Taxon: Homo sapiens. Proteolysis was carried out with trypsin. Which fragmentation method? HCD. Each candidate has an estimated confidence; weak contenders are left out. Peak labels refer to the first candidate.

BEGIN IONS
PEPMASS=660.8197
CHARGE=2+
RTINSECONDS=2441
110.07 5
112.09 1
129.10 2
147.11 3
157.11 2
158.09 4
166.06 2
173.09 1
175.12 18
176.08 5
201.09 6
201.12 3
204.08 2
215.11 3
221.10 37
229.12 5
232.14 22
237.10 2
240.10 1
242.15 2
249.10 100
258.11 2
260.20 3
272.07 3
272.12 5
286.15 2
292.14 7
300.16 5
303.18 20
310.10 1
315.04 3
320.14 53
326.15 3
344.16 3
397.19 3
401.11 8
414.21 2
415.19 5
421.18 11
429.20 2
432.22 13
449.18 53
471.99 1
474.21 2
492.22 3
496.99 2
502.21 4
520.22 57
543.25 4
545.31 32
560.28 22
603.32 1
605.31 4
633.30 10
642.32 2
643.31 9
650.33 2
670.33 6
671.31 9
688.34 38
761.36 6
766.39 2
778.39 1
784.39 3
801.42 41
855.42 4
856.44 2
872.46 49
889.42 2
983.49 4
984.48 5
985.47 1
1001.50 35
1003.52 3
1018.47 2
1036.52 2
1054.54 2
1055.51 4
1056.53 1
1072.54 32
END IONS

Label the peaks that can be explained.
| m/z | ion |
|---|---|
| 175.12 | y1 |
| 303.18 | y2 |
| 432.22 | y3 |
| 560.28 | y4 |
| 688.34 | y5 |
| 801.42 | y6 |
| 872.46 | y7 |
| 1001.50 | y8 |
| 1072.54 | y9 |
| 605.31 | y10++ |
| 249.10 | b2 |
| 320.14 | b3 |
| 449.18 | b4 |
| 520.22 | b5 |
| 633.30 | b6 |
| 761.36 | b7 |
| 889.42 | b8 |
| 157.11 | y1-H2O |
| 158.09 | y1-NH3 |
| 286.15 | y2-NH3 |
| 414.21 | y3-H2O |
| 415.19 | y3-NH3 |
| 543.25 | y4-NH3 |
| 670.33 | y5-H2O |
| 671.31 | y5-NH3 |
| 784.39 | y6-NH3 |
| 983.49 | y8-H2O |
| 984.48 | y8-NH3 |
| 1054.54 | y9-H2O |
| 1055.51 | y9-NH3 |
| 502.21 | b5-H2O |
| 221.10 | a2 |
| 292.14 | a3 |
| 421.18 | a4 |
| 492.22 | a5 |
| 173.09 | internal AE-CO |
| 201.09 | internal AE |
| 240.10 | internal QE-H2O |
| 242.15 | internal LQ |
| 258.11 | internal QE |
| 272.12 | internal AEA |
| 110.07 | immonium H |
| 112.09 | immonium R-NH3 |

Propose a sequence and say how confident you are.
(pyro)-QHAEALQQEQR
P(correct): 99%

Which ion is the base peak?
Peak at m/z 249.10, assigned b2: the first 2 residues (QH), charge 1+.